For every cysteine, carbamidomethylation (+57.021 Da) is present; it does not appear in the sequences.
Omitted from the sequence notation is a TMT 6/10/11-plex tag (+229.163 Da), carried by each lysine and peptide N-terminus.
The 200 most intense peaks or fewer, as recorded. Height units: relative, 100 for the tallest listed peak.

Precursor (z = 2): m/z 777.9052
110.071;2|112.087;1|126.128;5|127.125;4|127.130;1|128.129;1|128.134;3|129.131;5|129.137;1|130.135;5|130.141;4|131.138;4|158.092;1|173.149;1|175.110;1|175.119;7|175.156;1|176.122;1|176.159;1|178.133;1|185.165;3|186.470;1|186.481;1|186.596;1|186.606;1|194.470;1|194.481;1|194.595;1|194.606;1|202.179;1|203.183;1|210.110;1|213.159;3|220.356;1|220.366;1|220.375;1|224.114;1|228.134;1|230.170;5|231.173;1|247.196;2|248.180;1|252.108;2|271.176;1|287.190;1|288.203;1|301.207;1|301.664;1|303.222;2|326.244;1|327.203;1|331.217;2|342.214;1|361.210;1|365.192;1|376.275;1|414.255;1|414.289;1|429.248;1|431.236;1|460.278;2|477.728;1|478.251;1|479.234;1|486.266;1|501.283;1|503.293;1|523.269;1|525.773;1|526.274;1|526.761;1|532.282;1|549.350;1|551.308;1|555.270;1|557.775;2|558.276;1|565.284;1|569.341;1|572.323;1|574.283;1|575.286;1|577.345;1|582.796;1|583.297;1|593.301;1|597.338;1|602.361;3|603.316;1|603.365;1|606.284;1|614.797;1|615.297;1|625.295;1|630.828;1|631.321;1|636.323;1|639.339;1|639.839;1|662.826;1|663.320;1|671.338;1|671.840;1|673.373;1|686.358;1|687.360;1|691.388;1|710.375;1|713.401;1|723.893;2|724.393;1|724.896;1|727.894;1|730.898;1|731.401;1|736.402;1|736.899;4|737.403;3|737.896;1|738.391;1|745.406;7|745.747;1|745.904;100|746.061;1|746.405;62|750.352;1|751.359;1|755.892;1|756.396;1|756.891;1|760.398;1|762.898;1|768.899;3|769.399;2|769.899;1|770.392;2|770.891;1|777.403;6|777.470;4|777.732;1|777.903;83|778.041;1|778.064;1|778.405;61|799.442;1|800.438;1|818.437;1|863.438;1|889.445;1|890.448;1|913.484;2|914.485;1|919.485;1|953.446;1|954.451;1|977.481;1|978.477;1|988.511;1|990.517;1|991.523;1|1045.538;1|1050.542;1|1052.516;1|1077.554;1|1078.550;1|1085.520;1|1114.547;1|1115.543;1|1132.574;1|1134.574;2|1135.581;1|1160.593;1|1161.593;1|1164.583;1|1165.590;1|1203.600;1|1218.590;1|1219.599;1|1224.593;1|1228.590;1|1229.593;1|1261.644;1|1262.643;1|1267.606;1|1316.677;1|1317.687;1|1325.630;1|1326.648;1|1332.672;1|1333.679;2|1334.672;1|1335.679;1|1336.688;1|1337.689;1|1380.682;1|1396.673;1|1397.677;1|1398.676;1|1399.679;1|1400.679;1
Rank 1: TM(+15.99)SATSEVGSAIR
Probability correct: 0.90
Monoisotopic mass: 1553.7922 Da; Error: +2.3 ppm; Explained intensity: 77%; Cleavages seen: 10 of 12; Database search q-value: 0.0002; Precursor neutral mass: 1553.796 Da; Order not shown by the fragments: G9-A11
Labelled peaks: 745.904 is parent-CH4SO++, 777.903 is parent++, 746.405 is parent-CH4SO++ iso1, 778.405 is parent++ iso1, 175.119 is y1, 129.131 is tag reporter, 130.135 is tag reporter, 126.128 is tag reporter, 230.170 is intact tag, 130.141 is tag reporter, 131.138 is tag reporter, 127.125 is tag reporter, 768.899 is parent-H2O++, 128.134 is tag reporter, 602.361 is y6, 331.217 is b1, 769.399 is parent-H2O++ iso1, 303.222 is a1, 953.446 is b7, 1160.593 is y12-CH4SO, 1077.554 is y11, 271.176 is y2-NH3, 889.445 is b7-CH4SO, 414.255 is b2-CH4SO, 818.437 is y8, 990.517 is y10, 919.485 is y9, 503.293 is y5, 158.092 is y1-NH3, 1267.606 is b11, 572.323 is b4-CH4SO, 760.398 is b6-CH4SO, 478.251 is b2, 1161.593 is y12-CH4SO iso1, 731.401 is y7, 1380.682 is b12, 636.323 is b4, 603.365 is y6 iso1, 1052.516 is b8, 1203.600 is b11-CH4SO, 890.448 is b7-CH4SO iso1, 1078.550 is y11 iso1, 112.087 is immonium R-NH3, 1224.593 is y12, 342.214 is y3-NH3, 501.283 is b3-CH4SO, 673.373 is b5-CH4SO, 1045.538 is b9-CH4SO, 288.203 is y2, 769.899 is parent-H2O++ iso2, 129.137 is tag reporter, 486.266 is y5-NH3, 954.451 is b7 iso1, 128.129 is tag reporter, 565.284 is b3, 1132.574 is b10-CH4SO, 429.248 is y4-NH3, 176.122 is y1 iso1, 127.130 is tag reporter, 231.173 is intact tag iso1, 988.511 is b8-CH4SO, 991.523 is y10 iso1

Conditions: This one is from Oceanidesulfovibrio marinus. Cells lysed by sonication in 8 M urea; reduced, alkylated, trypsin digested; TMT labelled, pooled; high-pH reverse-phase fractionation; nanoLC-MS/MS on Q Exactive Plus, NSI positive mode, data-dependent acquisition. The sample was digested using trypsin. Data were collected with HCD fragmentation on Q Exactive Plus.